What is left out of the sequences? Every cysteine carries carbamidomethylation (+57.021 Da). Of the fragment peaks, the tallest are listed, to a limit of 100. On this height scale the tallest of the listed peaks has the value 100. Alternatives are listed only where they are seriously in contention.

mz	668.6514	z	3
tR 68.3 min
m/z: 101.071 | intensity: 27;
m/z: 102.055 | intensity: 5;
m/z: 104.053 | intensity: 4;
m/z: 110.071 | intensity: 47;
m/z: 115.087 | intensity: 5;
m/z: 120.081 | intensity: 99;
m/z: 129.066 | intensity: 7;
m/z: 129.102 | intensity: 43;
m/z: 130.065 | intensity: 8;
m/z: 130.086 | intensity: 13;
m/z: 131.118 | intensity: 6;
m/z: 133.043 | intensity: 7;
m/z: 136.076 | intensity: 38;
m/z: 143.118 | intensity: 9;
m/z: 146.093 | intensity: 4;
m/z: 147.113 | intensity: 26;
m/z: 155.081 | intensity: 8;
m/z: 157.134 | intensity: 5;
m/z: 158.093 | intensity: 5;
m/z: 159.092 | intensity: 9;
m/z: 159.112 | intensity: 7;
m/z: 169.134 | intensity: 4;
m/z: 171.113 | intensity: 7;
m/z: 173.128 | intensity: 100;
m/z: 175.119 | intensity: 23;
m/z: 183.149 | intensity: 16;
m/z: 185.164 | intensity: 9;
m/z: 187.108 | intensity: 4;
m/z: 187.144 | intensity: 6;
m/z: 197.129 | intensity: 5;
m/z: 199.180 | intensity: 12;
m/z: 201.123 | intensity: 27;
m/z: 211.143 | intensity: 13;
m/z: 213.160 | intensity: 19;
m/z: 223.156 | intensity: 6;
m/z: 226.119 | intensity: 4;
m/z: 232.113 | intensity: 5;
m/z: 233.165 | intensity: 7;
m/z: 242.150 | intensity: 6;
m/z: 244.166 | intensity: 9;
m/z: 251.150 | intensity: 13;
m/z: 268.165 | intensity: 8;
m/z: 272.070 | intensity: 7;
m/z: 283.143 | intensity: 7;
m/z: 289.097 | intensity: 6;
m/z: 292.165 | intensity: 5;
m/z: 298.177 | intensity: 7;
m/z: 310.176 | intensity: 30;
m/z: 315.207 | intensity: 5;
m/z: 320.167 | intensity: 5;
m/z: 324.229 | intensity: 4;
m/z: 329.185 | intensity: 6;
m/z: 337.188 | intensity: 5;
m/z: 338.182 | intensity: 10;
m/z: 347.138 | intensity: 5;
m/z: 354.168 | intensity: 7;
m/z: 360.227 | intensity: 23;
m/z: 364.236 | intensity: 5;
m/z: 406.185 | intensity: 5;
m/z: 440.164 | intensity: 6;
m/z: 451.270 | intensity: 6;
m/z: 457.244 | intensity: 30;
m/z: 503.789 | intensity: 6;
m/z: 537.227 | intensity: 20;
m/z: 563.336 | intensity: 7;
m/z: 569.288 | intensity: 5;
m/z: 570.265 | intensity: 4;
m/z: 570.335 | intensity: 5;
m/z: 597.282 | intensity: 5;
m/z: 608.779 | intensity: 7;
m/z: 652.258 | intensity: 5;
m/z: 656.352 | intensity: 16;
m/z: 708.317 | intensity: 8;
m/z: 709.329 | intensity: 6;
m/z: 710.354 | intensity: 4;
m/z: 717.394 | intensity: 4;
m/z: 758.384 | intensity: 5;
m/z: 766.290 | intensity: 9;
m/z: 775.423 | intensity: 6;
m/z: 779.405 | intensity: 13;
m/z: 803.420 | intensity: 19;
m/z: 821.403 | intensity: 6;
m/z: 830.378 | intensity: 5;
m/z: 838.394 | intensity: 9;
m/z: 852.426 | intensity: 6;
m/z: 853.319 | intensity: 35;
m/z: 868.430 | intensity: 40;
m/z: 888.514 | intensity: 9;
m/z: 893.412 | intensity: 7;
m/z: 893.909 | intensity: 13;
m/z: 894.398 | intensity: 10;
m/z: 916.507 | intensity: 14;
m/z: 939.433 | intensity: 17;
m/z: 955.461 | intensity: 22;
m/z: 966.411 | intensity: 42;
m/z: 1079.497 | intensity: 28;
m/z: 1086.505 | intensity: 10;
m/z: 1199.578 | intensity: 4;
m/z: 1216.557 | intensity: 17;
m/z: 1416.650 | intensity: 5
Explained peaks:
m/z 101.071: imm Q
m/z 104.053: imm M
m/z 110.071: imm H
m/z 133.043: imm C(cam)
m/z 158.093: y1-NH3
m/z 173.128: a2
m/z 175.119: y1
m/z 201.123: b2
m/z 329.185: b3
m/z 338.182: SLH internal
m/z 347.138: CVS internal
m/z 364.236: LHL internal
m/z 406.185: y3
m/z 451.270: SLHL internal
m/z 537.227: y4
m/z 570.265: b5-H2O
m/z 608.779: y10++
m/z 652.258: y5
m/z 758.384: y13++
m/z 766.290: y6
m/z 838.394: y14++
m/z 853.319: y7
m/z 893.412: y15-H2O++
m/z 893.909: y15-NH3++
m/z 966.411: y8
m/z 1079.497: y9
m/z 1216.557: y10
m/z 1416.650: y12
First choice: SLQCVSLHLLSNDMCAR (prob. 99%)
Monoisotopic mass: 2002.9387 Da | Bond coverage: 13 of 16 | Observed mass: 2002.932 Da
Looks chimeric with: RPPSAFFLFCSEYRPK (3+, m/z 668.01): y1 147.113, y2 244.166, b6 656.352, y6 779.405, b7 803.420, b8 916.507, y7 939.433, y8 1086.505

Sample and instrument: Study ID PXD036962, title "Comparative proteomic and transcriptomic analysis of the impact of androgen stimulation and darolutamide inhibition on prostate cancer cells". The sample derives from Homo sapiens. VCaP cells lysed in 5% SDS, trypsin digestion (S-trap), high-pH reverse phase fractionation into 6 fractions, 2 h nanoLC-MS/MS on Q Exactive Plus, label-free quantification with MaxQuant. Recorded for this sample: strain: VCaP; material: prostate cancer cell line. Cleaved with trypsin. Data were collected with HCD fragmentation on Q Exactive Plus.